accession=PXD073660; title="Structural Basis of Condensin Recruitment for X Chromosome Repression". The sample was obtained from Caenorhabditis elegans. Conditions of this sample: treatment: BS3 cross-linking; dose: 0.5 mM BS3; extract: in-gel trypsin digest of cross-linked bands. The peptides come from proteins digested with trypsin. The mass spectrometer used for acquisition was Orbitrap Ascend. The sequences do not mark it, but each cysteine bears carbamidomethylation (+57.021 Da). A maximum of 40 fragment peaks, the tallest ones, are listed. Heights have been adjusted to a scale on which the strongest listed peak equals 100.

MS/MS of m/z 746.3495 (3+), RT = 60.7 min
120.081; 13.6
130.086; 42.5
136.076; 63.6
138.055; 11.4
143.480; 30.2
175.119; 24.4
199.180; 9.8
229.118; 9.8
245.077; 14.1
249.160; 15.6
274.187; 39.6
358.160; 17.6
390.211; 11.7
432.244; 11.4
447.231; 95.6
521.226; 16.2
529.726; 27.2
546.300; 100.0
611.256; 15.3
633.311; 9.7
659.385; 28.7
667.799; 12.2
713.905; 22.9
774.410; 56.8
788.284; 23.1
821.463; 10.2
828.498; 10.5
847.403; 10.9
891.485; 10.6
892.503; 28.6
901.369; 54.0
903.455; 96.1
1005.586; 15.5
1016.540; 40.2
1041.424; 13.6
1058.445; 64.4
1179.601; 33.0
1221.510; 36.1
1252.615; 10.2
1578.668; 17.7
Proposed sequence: [Dimethyl]-NPNEEGM[Oxidation]LEYIEDIVGTNR
Estimated probability: 90%
Chemical formula: C94H149N25O36S | Monoisotopic mass: 2236.0318 Da | Precursor mass error: -2.3 ppm | Protein match: Chromosome condensation protein dpy-27 (dpy-27, P48996) | Protein positions: 253-271 | Organism: Caenorhabditis elegans | Residues the ladder does not order: N1-E9, T17-N18
Explained peaks: 175.119 (y1) | 390.211 (y3) | 447.231 (y4) | 546.300 (y5) | 659.385 (y6) | 774.410 (y7) | 903.455 (y8) | 1016.540 (y9) | 1179.601 (y10) | 1058.445 (b9) | 1221.510 (b10) | 1578.668 (b13) | 1041.424 (b9-NH3) | 229.118 (DI internal) | 245.077 (ED internal) | 358.160 (IED internal) | 521.226 (YIED internal) | 136.076 (Y immonium)